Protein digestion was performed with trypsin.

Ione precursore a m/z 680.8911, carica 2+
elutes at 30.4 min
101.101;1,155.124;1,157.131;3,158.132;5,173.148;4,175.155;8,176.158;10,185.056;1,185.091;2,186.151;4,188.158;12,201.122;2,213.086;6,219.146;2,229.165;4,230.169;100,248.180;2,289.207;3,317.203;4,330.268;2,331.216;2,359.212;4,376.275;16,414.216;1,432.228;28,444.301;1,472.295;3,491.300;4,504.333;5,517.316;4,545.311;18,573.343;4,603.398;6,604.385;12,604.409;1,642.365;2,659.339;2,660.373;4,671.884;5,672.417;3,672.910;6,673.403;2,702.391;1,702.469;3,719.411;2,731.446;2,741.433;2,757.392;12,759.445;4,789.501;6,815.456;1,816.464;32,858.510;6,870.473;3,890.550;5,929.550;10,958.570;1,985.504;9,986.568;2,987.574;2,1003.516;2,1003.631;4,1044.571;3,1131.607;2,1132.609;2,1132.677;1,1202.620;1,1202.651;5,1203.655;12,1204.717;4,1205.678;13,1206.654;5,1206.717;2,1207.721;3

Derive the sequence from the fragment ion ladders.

The precursor appears at m/z 680.8911 with charge 2+; its neutral mass is 1359.768 Da.

y ladder as read from the C-terminus, with water plus a proton (19.018) as the base:
y1 376.275: +357.257 = K(+229.16)
y2 491.300: +115.025 = D
y3 604.385: +113.085 = L/I
y4 719.411: +115.026 = D
y5 816.464: +97.053 = P
y6 929.550: +113.086 = L/I
y7 1044.571: +115.021 = D
Remainder from the last y ion to MH+: 316.20 = S with the terminal +229.16

Take a proton (1.007) as the start and read the b series from the N-terminus:
b1 317.203: +316.196 = S with the terminal +229.16
b2 432.228: +115.025 = D
b3 545.311: +113.083 = L/I
b4 642.365: +97.054 = P
b5 757.392: +115.027 = D
b6 870.473: +113.081 = L/I
b7 985.504: +115.031 = D
Whole peptide (MH+, less water) minus the last b ion: 357.26 = K(+229.16)

The peptide that matches is [+229.1629]-SDIPDIDK[+229.1629], with a calculated mass of 1359.765 Da. The mass differences alone cannot distinguish L from I.

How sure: 99%
Peak identities:
  230.169 whole tag
  289.207 a1
  317.203 b1
  376.275 y1
  414.216 b2-H2O
  432.228 b2
  491.300 y2
  517.316 a3
  545.311 b3
  604.385 y3
  642.365 b4
  671.884 p-H2O 2+
  702.391 y4-NH3
  719.411 y4
  757.392 b5
  816.464 y5
  870.473 b6
  929.550 y6
  985.504 b7
  1044.571 y7